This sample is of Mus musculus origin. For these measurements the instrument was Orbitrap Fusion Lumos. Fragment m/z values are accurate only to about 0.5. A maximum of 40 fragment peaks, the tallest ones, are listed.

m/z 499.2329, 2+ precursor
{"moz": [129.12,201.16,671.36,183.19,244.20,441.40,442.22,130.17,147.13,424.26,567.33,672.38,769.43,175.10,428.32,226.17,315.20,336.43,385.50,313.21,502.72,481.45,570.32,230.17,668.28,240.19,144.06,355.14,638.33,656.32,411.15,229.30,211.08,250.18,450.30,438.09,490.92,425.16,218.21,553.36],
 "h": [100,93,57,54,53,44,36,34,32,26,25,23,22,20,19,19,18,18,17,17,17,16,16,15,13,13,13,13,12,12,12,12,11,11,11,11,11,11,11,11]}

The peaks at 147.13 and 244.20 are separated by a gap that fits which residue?
gap=97.07; residue=proline (P); residue mass=97.05

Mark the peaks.
129.12 [y1-H2O], 201.16 [a2], 671.36 [y6-H3PO4], 244.20 [y2], 147.13 [y1], 672.38 [y6-H3PO4 iso1], 769.43 [y6], 226.17 [y2-H2O], 336.43 [y6-H3PO4++], 385.50 [y6++], 313.21 [y3-H3PO4], 570.32 [y5-H3PO4 or b5-NH3], 668.28 [y5], 656.32 [b6-H3PO4], 411.15 [y3], 229.30 [b2], 211.08 [b2-H2O], 450.30 [precursor-H3PO4++]

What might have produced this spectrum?
EVTKES[Phospho]PK (prob. 0.99)